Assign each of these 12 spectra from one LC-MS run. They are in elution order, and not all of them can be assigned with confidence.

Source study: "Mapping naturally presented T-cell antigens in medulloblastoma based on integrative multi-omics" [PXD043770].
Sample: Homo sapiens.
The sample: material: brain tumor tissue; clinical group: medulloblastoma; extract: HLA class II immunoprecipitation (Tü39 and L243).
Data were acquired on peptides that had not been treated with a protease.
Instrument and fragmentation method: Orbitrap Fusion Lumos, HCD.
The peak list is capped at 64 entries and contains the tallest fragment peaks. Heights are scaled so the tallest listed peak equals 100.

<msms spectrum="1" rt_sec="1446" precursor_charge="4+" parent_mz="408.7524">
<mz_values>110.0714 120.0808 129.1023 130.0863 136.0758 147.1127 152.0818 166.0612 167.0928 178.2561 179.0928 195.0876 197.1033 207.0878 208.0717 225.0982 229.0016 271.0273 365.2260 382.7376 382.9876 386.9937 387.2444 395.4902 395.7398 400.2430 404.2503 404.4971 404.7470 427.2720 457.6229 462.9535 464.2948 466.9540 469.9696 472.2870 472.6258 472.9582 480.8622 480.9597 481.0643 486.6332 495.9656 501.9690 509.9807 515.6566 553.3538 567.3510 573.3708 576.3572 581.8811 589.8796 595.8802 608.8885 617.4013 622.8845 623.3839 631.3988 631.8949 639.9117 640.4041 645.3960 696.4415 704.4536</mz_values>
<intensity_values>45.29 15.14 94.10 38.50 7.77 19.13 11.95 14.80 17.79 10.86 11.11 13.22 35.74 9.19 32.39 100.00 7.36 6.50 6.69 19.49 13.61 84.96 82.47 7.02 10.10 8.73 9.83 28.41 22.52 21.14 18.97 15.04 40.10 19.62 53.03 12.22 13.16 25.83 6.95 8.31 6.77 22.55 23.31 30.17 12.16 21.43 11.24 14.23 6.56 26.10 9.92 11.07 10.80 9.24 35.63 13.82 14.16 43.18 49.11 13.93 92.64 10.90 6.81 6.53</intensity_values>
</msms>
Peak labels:
| m/z | ion |
|---|---|
| 225.0982 | b2 |
| 129.1023 | y1-H2O |
| 640.4041 | y10²⁺ |
| 386.9937 | y12⁴⁺ |
| 387.2444 | y12⁴⁺ iso1 |
| 469.9696 | y11³⁺ |
| 631.8949 | y10-NH3²⁺ |
| 110.0714 | imm. H |
| 631.3988 | y10-H2O²⁺ |
| 130.0863 | y1-NH3 |
| 197.1033 | a2 |
| 404.4971 | parent-NH3⁴⁺ |
| 495.9656 | b12³⁺ |
| 404.7470 | parent-NH3⁴⁺ iso1 |
| 515.6566 | y12³⁺ |
| 427.2720 | y10³⁺ |
| 147.1127 | y1 |
| 120.0808 | imm. F |
| 472.6258 | b11³⁺ iso1 |
| 472.2870 | b11³⁺ |
| 589.8796 | y9²⁺ |
| 404.2503 | parent-H2O⁴⁺ |
| 207.0878 | b2-H2O |
| 704.4536 | y11²⁺ |
Proposed peptide: SHKTFRIKRFLAK
Assignment confidence: 0.95
Explained intensity: 61% | Bonds covered: 6 of 12 | Precursor neutral mass: 1630.980 Da

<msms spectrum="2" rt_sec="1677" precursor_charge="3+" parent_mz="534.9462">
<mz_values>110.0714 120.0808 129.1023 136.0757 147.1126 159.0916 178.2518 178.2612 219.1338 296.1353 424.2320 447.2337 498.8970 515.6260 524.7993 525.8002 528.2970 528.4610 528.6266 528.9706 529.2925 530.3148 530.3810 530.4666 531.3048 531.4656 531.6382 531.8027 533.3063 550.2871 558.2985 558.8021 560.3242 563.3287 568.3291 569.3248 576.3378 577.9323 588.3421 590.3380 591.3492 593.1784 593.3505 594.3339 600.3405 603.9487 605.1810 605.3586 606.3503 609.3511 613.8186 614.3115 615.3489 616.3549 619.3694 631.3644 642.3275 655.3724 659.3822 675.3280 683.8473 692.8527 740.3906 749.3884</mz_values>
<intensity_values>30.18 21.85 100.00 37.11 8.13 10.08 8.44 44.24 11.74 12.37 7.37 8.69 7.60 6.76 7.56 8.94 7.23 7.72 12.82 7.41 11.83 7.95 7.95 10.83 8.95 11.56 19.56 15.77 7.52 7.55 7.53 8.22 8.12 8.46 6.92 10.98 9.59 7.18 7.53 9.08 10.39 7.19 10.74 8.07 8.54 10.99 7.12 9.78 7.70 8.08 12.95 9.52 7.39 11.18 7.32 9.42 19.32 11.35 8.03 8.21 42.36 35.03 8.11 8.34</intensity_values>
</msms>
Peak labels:
| m/z | ion |
|---|---|
| 683.8473 | b14-H2O²⁺ |
| 692.8527 | b14²⁺ |
| 110.0714 | imm. H |
| 120.0808 | imm. F |
| 642.3275 | b13²⁺ |
| 613.8186 | b12²⁺ |
| 296.1353 | b3 |
| 219.1338 | y2 |
| 749.3884 | b15²⁺ |
| 740.3906 | b15-H2O²⁺ |
| 424.2320 | b4 |
Proposed peptide: SAHKGFKGVDAQGTLS
Assignment confidence: 0.90
Explained intensity: 25% | Bonds covered: 6 of 15 | Precursor neutral mass: 1601.817 Da

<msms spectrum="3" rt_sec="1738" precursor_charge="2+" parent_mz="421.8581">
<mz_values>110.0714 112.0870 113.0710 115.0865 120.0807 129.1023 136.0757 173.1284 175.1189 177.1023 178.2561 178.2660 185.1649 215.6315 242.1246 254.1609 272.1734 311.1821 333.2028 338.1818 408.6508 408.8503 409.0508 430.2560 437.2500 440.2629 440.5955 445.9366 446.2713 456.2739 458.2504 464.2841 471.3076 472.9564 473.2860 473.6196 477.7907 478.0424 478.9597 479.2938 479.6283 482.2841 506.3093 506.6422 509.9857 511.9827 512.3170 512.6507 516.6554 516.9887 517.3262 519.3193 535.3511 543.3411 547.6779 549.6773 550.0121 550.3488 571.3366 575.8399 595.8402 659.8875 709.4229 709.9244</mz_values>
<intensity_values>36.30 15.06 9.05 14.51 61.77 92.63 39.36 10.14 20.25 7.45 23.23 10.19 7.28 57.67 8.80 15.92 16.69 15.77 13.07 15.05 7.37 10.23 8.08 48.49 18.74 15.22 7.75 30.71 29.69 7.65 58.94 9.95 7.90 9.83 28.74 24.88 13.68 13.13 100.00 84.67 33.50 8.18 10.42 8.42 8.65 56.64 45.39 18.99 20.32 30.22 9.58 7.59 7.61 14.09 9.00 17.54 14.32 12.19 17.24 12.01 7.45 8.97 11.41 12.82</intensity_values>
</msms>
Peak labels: no assignments
Proposed peptide: none found
Precursor neutral mass: 841.702 Da

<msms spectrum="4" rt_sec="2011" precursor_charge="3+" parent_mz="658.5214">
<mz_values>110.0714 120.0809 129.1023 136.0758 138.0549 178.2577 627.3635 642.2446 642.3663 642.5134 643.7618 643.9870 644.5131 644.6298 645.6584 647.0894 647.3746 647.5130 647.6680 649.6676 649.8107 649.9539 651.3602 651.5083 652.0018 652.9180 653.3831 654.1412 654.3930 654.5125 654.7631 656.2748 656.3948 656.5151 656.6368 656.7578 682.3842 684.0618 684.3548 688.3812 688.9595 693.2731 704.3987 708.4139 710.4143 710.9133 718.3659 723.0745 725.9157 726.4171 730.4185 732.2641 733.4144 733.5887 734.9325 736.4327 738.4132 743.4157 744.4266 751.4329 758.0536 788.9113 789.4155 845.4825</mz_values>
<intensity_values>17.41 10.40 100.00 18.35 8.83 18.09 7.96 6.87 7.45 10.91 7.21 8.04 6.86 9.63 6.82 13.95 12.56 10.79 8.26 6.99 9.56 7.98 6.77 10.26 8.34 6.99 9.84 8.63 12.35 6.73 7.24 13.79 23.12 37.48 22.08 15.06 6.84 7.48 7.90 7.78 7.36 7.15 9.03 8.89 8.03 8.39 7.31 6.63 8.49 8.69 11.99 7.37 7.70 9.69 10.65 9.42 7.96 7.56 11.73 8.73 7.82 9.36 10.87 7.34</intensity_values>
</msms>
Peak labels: no assignments
Proposed peptide: unidentified
Precursor neutral mass: 1972.542 Da

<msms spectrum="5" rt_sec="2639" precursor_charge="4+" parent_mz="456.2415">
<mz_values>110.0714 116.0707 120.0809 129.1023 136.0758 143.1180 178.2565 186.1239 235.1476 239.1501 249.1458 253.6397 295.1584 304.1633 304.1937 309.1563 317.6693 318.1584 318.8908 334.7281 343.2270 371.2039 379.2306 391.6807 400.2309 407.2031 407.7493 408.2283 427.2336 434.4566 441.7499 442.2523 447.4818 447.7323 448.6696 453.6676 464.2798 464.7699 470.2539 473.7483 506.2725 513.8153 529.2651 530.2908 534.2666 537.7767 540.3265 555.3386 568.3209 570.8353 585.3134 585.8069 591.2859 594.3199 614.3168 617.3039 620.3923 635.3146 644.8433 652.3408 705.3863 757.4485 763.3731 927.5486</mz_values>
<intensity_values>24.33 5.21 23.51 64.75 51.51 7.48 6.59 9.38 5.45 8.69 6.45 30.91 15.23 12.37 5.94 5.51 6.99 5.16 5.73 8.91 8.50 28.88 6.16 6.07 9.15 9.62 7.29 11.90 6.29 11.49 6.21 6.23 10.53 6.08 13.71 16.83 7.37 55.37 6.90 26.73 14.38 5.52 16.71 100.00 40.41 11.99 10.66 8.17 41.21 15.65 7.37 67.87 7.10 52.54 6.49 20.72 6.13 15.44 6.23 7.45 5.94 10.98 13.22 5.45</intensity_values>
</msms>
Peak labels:
| m/z | ion |
|---|---|
| 530.2908 | y8²⁺ |
| 585.8069 | y9-NH3²⁺ |
| 464.7699 | y7²⁺ |
| 594.3199 | y9²⁺ |
| 136.0758 | imm. Y |
| 534.2666 | b4 |
| 371.2039 | b3 |
| 120.0809 | b2-NH3²⁺ |
| 617.3039 | b5-H2O |
| 635.3146 | b5 |
| 506.2725 | a4 |
| 763.3731 | b6 |
| 239.1501 | b2-NH3 |
| 343.2270 | y5²⁺ |
| 555.3386 | y4-NH3 |
| 585.3134 | y9-H2O²⁺ |
| 407.7493 | y6²⁺ |
| 644.8433 | y10²⁺ |
| 309.1563 | b5-H2O²⁺ |
| 318.1584 | b5²⁺ |
Proposed peptide: VRDYTQMNELQRRL
Assignment confidence: 0.98
Explained intensity: 51% | Bonds covered: 7 of 13 | Precursor neutral mass: 1820.937 Da

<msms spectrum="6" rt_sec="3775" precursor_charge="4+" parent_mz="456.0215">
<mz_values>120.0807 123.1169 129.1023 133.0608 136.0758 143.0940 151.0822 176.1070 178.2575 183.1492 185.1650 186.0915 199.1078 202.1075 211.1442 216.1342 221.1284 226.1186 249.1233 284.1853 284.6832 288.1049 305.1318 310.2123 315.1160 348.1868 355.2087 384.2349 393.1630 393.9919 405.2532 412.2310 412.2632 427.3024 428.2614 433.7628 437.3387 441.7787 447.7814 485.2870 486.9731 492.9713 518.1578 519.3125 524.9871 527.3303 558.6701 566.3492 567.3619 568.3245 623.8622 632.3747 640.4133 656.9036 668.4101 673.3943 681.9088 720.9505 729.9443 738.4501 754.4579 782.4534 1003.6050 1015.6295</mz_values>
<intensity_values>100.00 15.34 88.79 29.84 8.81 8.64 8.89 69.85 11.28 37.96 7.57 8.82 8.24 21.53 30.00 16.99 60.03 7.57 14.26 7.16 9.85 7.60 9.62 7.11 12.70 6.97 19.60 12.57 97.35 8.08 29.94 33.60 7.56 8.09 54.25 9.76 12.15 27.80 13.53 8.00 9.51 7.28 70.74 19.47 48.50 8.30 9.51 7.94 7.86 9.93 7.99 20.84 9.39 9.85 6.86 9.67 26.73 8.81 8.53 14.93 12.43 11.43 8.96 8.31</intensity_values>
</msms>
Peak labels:
| m/z | ion |
|---|---|
| 120.0807 | imm. F |
| 221.1284 | a2 |
| 524.9871 | y13³⁺ |
| 133.0608 | y1 |
| 681.9088 | y11²⁺ |
| 632.3747 | y10²⁺ |
| 738.4501 | y12²⁺ |
| 249.1233 | b2 |
| 568.3245 | y9²⁺ |
| 673.3943 | y11-NH3²⁺ |
| 558.6701 | y14³⁺ |
| 136.0758 | imm. Y |
| 729.9443 | y12-NH3²⁺ |
| 527.3303 | int KLER |
| 393.9919 | y13⁴⁺ |
| 623.8622 | y10-NH3²⁺ |
| 310.2123 | int PLV |
| 348.1868 | y3 |
| 668.4101 | b6-H2O |
Proposed peptide: FTPLVKLERLYLSKN
Assignment confidence: 0.98
Explained intensity: 31% | Bonds covered: 8 of 14 | Precursor neutral mass: 1820.057 Da

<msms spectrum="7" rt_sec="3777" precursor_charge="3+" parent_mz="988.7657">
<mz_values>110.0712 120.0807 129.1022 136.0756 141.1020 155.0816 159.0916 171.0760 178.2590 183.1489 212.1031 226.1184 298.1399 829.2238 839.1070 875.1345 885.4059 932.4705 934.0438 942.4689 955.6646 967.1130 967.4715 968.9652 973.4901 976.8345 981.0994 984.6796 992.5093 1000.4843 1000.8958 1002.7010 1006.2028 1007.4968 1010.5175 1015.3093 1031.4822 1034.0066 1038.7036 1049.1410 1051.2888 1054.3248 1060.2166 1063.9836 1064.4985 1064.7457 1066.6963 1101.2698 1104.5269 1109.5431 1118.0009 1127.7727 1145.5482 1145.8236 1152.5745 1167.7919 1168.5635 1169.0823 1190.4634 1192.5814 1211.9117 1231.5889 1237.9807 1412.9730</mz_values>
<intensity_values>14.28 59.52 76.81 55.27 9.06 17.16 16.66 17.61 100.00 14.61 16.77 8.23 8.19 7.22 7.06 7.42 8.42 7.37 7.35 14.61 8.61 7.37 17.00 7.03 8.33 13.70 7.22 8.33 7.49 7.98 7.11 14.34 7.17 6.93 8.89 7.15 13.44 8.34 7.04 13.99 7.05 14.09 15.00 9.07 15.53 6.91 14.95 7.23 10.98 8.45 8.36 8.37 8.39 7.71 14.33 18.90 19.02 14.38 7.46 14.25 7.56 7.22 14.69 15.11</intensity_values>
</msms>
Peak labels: no assignments
Proposed peptide: unidentified
Precursor neutral mass: 2963.275 Da

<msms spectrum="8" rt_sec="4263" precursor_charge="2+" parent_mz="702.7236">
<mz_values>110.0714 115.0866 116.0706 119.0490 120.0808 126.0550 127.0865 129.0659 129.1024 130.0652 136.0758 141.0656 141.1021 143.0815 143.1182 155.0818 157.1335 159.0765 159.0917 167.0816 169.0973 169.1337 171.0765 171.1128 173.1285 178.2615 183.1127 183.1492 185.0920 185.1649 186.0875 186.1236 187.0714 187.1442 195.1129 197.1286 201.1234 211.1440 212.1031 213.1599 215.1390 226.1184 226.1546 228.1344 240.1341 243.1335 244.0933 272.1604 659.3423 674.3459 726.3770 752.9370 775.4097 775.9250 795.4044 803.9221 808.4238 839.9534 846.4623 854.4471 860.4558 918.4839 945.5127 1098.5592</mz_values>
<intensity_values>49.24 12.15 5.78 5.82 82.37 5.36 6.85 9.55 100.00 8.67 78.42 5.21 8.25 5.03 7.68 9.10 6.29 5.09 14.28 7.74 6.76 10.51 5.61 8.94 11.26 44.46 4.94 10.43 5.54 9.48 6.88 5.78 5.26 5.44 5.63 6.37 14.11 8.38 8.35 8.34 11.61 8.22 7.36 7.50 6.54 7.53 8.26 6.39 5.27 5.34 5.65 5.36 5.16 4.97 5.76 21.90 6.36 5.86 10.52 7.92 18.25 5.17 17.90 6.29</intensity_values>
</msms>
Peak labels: no assignments
Proposed peptide: unassigned
Precursor neutral mass: 1403.433 Da

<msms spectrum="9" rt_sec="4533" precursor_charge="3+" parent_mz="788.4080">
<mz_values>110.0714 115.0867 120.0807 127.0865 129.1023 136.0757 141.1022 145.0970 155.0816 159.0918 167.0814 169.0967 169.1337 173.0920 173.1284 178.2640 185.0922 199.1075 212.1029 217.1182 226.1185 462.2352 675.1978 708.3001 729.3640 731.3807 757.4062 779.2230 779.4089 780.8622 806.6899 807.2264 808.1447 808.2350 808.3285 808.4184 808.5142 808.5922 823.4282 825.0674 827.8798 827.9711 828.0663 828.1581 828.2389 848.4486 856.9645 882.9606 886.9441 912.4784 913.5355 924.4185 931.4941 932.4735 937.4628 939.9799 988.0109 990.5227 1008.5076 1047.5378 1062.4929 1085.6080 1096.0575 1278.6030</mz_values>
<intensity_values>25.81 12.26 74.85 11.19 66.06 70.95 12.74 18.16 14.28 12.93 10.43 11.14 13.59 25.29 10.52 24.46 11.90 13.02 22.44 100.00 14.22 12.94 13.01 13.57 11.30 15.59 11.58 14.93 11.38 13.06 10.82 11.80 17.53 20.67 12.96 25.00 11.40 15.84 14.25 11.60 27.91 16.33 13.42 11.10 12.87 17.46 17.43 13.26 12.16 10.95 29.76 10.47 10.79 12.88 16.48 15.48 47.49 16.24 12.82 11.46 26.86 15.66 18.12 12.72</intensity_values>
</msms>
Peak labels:
| m/z | ion |
|---|---|
| 217.1182 | y2 |
| 120.0807 | imm. F |
| 136.0757 | imm. Y |
| 173.0920 | b2 |
| 145.0970 | a2 |
| 1096.0575 | y20²⁺ |
| 990.5227 | y18²⁺ |
| 1085.6080 | b10 |
| 155.0816 | b2-H2O |
| 199.1075 | y2-H2O |
| 462.2352 | int DKAF |
| 1278.6030 | y12 |
| 1047.5378 | y19²⁺ |
| 912.4784 | y16²⁺ |
| 924.4185 | y8 |
Proposed peptide: ATPNGVLRIYPGSLMDKAFDPT
Assignment confidence: 0.90
Explained intensity: 34% | Bonds covered: 7 of 21 | Precursor neutral mass: 2362.202 Da

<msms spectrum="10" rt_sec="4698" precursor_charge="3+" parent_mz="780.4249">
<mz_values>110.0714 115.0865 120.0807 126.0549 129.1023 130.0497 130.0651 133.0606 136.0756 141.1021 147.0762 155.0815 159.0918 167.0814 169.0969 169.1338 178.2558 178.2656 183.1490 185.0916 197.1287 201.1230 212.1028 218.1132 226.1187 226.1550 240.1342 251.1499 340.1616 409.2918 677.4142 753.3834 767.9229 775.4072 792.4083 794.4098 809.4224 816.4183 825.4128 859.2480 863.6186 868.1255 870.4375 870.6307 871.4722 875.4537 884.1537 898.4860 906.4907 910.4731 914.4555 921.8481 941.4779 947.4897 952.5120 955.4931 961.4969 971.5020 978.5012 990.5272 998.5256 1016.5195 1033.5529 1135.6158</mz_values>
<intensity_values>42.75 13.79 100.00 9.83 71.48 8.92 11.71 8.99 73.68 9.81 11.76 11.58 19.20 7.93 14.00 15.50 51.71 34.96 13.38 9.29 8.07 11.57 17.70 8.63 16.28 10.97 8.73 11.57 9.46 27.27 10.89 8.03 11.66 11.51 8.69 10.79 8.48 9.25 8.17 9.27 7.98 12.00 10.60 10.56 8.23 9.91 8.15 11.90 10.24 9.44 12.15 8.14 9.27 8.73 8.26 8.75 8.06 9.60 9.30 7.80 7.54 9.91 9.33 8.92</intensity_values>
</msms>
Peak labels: no assignments
Proposed peptide: not identified
Precursor neutral mass: 2338.253 Da

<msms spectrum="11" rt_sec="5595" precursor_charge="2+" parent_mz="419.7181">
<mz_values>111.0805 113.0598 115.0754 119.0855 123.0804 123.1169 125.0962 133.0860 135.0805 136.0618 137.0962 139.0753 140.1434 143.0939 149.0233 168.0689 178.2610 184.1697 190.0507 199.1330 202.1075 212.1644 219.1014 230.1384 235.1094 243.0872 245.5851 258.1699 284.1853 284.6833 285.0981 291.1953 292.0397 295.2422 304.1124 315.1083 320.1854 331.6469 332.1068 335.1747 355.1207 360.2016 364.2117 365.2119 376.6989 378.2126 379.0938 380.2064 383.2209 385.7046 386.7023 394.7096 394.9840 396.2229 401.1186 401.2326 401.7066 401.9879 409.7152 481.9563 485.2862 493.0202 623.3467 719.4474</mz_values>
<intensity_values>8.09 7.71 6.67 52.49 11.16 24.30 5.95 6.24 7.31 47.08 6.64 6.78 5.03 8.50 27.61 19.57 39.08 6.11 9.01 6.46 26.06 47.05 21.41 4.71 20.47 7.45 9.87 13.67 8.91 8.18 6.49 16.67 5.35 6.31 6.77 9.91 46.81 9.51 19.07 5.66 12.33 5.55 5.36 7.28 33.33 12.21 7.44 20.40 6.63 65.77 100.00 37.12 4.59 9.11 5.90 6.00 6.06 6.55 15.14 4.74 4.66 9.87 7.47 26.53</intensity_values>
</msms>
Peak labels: no assignments
Proposed peptide: unassigned
Precursor neutral mass: 837.422 Da

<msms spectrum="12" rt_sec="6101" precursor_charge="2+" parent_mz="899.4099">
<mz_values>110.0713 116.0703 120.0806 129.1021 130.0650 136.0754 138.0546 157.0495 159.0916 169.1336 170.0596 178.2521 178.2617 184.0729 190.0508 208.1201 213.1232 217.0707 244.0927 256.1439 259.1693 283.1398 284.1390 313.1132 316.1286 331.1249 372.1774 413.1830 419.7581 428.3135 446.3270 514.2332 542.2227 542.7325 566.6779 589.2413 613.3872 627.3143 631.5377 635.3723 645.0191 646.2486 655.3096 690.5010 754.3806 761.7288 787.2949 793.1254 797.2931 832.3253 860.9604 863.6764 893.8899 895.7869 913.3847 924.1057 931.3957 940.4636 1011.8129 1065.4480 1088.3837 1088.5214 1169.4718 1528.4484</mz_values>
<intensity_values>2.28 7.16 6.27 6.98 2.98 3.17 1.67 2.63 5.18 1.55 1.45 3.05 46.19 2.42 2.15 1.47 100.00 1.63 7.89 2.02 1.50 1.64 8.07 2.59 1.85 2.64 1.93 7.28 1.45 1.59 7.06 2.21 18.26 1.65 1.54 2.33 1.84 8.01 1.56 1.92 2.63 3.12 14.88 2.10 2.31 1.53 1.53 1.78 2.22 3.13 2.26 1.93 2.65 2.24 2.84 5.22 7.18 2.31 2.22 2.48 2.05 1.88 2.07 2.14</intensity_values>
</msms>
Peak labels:
| m/z | ion |
|---|---|
| 213.1232 | y2 |
| 542.2227 | int PWEE |
| 655.3096 | int PWEEL |
| 244.0927 | b2 |
| 413.1830 | int PWE |
| 931.3957 | b7 |
| 116.0703 | y1 |
| 159.0916 | imm. W |
| 832.3253 | b6 |
| 646.2486 | b5 |
| 913.3847 | b7-H2O |
| 331.1249 | b3 |
| 313.1132 | b3-H2O |
| 589.2413 | int SWEW |
| 372.1774 | int EEL |
Proposed peptide: NESWEWVPWEELPP
Assignment confidence: 0.98
Explained intensity: 52% | Bonds covered: 7 of 13 | Precursor neutral mass: 1796.805 Da